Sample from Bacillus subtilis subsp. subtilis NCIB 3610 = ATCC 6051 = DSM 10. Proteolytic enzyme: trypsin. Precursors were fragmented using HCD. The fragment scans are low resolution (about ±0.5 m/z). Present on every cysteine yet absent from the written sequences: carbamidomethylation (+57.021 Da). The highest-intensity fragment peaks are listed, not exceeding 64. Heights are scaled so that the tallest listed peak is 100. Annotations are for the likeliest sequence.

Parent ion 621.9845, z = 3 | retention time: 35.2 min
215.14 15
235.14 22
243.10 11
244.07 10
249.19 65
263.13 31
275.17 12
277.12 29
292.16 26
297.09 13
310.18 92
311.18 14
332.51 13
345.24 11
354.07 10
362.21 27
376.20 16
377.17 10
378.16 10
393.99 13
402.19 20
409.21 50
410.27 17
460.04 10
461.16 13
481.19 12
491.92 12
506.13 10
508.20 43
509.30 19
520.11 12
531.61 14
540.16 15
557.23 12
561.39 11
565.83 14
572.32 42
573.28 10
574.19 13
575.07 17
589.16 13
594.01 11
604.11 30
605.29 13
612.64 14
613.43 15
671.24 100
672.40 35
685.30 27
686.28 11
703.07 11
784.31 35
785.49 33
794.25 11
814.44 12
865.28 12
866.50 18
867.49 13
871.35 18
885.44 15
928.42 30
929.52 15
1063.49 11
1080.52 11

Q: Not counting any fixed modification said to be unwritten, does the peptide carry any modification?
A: Nope.

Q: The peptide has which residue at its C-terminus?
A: Lysine (K).

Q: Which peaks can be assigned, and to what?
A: a2 (249.19), b2 (277.12), y2-H2O (292.16), y2 (310.18), y3 (409.21), y3 M+1 (410.27), b4 (506.13), y4 (508.20), y4 M+1 (509.30), y5 (671.24), y5 M+1 (672.40), y6 (784.31), y13²⁺ (794.25), b7 (865.28), y7 (885.44), b9 (1080.52)

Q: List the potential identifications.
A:
1. IYKTDDENTLYVVYK, high, 99%

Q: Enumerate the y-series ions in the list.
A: y2, y3, y4, y5, y6, y7 and y13.

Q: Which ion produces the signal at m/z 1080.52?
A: m/z 1080.52 is b9: the first 9 residues (IYKTDDENT), charge 1+.

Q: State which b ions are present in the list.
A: b2, b4, b7 and b9.

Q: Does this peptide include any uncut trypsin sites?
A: Missed after K3; count 1.